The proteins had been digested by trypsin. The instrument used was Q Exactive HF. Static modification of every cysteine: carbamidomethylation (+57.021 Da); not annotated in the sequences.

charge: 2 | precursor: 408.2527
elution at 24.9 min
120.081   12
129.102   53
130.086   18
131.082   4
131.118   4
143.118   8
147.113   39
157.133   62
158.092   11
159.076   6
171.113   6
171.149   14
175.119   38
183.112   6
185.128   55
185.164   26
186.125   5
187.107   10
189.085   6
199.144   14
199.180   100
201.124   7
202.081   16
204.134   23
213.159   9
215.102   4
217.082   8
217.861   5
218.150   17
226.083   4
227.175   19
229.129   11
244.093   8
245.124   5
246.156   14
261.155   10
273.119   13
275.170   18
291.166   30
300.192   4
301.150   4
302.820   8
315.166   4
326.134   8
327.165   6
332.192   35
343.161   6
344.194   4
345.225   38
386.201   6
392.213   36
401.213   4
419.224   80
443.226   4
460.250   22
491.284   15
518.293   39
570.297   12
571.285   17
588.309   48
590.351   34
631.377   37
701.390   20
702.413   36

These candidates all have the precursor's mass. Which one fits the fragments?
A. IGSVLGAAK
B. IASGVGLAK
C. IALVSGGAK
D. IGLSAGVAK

Choice C (IALVSGGAK). Count the b and y ions that match: 4 for A, 5 for B, 9 for C and 4 for D.

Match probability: 0.99
Assignments: y1-H2O at 129.102; y1-NH3 at 130.086; y1 at 147.113; a2 at 157.133; b2 at 185.128; y2-NH3 at 201.124; int(SGG) at 202.081; y2 at 218.150; int(SGGA) at 273.119; y3 at 275.170; int(LVS) at 300.192; int(VSGG) at 301.150; y4-NH3 at 315.166; y4 at 332.192; y5-H2O at 401.213; y5 at 419.224; y6 at 518.293; y7 at 631.377; y8 at 702.413
Looks chimeric with: IIVVTSGK (2+), giving y2 at 204.134; b2 at 227.175; y3 at 291.166; y4 at 392.213; y5 at 491.284; y6 at 590.351